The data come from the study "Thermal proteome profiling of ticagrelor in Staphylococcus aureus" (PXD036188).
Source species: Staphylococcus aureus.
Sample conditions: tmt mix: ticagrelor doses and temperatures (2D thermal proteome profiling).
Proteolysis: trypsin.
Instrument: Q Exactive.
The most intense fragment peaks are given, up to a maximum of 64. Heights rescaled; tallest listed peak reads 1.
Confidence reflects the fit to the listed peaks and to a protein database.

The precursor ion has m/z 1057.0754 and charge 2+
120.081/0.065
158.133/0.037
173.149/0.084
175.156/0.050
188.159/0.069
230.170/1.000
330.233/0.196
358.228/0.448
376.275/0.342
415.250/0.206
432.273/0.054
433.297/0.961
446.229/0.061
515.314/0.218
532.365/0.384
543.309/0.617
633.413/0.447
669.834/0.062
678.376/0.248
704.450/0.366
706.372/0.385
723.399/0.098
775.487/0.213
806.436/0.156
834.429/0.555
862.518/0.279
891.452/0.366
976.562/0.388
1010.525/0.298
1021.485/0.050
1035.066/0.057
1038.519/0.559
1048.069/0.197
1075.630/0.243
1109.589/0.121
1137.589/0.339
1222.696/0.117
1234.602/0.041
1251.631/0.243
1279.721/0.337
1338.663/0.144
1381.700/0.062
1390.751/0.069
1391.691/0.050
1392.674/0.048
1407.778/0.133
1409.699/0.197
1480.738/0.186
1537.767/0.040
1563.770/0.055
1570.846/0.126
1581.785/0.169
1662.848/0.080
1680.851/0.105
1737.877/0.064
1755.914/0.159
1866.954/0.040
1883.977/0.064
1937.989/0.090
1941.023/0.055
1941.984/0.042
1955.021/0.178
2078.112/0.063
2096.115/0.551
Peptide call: (tmt)-QGQYQGFVNSAATVGK(tmt)
Conf.: 0.99
Calculated mass: 2112.1369 Da; Intensity explained: 88%; Bond coverage: 15 of 15; Neutral mass: 2112.136 Da
Ions assigned: 376.28 = y1, 433.30 = y2, 532.37 = y3, 633.41 = y4, 704.45 = y5, 775.49 = y6, 862.52 = y7, 976.56 = y8, 1075.63 = y9, 1222.70 = y10, 1279.72 = y11, 1407.78 = y12, 1570.85 = y13, 1755.91 = y15, 358.23 = b1, 415.25 = b2, 543.31 = b3, 706.37 = b4, 834.43 = b5, 891.45 = b6, 1038.52 = b7, 1137.59 = b8, 1251.63 = b9, 1338.66 = b10, 1409.70 = b11, 1480.74 = b12, 1581.79 = b13, 1680.85 = b14, 1737.88 = b15, 1390.75 = y12-NH3, 1021.49 = b7-NH3, 1234.60 = b9-NH3, 1391.69 = b11-H2O, 1392.67 = b11-NH3, 1563.77 = b13-H2O, 1662.85 = b14-H2O, 330.23 = a1, 515.31 = a3, 678.38 = a4, 806.44 = a5, 1010.53 = a7, 1109.59 = a8, 1381.70 = a11, 1048.07 = prec-H2O(2+), 120.08 = immonium F, 230.17 = intact tag